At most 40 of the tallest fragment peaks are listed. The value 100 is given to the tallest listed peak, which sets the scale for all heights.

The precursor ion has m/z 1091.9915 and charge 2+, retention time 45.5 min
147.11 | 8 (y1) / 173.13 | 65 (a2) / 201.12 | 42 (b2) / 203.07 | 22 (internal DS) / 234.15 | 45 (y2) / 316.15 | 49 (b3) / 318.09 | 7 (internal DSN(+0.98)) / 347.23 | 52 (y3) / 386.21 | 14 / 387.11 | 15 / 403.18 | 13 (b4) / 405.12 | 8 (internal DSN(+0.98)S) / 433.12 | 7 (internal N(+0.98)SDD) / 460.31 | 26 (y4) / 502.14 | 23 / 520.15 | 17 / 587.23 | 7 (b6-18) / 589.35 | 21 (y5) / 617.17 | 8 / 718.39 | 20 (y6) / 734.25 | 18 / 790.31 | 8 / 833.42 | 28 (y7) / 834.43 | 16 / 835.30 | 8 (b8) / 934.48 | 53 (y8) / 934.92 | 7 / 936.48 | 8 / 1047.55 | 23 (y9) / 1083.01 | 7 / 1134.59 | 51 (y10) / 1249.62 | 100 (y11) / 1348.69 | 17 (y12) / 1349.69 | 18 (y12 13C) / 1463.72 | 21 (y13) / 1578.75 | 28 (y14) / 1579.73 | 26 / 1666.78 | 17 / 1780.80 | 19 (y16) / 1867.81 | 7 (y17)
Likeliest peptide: SLDSN(+0.98)SDDVDSLTDEEILSK
Est. probability: 0.99
Other candidates: none
Formula: C88H143N21O43; Calculated mass: 2181.9649 Da; Intensity explained: 81%; Cleavages seen: 17 of 19; From protein: Synaptotagmin-17 (SYT17, Q9BSW7); Species: Homo sapiens

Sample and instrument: Organism: Homo sapiens. Precursors were fragmented using HCD.